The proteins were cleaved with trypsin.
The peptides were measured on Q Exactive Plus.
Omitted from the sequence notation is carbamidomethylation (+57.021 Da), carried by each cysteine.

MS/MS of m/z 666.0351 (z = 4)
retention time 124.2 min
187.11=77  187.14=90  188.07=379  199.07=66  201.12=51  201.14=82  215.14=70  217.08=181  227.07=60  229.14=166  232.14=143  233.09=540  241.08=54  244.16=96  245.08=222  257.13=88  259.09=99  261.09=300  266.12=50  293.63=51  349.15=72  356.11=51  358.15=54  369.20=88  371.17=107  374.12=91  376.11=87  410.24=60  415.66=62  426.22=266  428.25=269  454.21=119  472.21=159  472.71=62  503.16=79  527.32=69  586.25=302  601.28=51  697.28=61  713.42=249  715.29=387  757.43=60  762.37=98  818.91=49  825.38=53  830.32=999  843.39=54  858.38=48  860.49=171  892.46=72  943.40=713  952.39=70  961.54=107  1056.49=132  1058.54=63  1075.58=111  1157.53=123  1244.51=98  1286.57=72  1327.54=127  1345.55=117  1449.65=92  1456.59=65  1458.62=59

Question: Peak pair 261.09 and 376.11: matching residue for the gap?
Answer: A difference of 115.02 is observed; it matches aspartate (D), residue mass 115.03.

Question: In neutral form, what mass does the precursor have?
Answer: 2660.111 Da, from (m/z − 1.00728) × 4.

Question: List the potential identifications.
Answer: MEDEEELAHQYETIIDECGHGR
Confidence: 0.99

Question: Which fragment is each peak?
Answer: y2 at 232.14, y3 at 369.20, y4 at 426.22, y5 at 586.25, y5^2 at 293.63, y6 at 715.29, y6^2 at 358.15, y7 at 830.32, y7^2 at 415.66, y8 at 943.40, y8^2 at 472.21, y9 at 1056.49, y10 at 1157.53, y11 at 1286.57, y12 at 1449.65, b2 at 261.09, b3 at 376.11, y6-18 at 697.28, y6-18^2 at 349.15, a2 at 233.09, int. TI-28 at 187.14, int. TI at 215.14, int. ED-28 at 217.08, int. ED-18 at 227.07, int. EE-18 at 241.08, int. ED at 245.08, int. EE at 259.09, int. HQ at 266.12, int. EDE-18 at 356.11, int. EDE at 374.12, int. EDEE at 503.16

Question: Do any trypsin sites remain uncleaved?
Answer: The peptide contains none.

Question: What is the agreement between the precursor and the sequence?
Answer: m/z calculated: 666.0353. Resulting error: -0.2 ppm.

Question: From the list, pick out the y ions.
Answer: y2, y3, y4, y5, y6, y7, y8, y9, y10, y11 and y12.